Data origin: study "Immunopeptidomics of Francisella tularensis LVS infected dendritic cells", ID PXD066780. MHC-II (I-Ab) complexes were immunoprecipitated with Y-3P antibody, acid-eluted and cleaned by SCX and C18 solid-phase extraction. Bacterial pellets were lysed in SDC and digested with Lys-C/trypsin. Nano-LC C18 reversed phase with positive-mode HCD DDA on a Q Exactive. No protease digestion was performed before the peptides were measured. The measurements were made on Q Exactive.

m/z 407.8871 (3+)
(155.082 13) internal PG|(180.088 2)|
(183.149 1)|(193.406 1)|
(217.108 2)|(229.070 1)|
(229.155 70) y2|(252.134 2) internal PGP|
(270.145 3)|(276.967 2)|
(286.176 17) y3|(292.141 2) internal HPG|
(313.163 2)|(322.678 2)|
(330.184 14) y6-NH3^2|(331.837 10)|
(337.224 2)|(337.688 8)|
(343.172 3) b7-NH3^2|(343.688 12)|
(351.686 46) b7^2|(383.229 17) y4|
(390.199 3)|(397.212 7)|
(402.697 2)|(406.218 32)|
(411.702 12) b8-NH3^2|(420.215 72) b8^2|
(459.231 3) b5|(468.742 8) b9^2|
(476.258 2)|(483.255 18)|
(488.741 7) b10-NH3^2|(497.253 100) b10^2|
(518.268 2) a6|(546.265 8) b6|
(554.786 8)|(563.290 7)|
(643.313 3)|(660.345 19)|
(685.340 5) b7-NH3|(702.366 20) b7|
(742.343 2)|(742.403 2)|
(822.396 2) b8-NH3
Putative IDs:
  RSGGTSRHPGPL, very strong, 99%
Mods: none | Elemental formula: C50H84N20O16 | Precursor mass error: +1.7 ppm | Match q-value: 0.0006 | Observed mass: 1220.639 Da | Order not fixed by the main ion series: R1-T5, P11-L12